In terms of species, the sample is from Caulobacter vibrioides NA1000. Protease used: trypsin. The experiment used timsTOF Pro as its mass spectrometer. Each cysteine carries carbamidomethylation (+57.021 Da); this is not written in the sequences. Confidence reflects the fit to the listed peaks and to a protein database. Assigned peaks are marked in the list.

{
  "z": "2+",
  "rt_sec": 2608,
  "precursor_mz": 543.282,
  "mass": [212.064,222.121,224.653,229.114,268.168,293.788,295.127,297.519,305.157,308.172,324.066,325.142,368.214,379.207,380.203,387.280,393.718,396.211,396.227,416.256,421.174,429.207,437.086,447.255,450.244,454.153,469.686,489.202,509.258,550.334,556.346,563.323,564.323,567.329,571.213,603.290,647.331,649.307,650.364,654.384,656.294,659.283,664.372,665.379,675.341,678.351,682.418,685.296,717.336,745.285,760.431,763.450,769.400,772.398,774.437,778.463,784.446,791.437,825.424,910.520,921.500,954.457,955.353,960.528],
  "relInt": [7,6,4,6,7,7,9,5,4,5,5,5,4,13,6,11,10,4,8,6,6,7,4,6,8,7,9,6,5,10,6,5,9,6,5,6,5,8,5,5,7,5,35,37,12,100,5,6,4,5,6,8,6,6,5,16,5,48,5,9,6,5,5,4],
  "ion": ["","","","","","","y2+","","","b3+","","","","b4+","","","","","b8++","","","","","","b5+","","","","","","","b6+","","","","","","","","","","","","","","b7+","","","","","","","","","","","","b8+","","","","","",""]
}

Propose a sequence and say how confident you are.
- AVHAALDLFE, 0.99

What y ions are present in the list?
y2.

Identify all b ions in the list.
b3, b4, b5, b6, b7 and b8.

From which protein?
Glutathione S-transferase (CCNA_00146, A0A0H3C3W1), residues 129 to 138.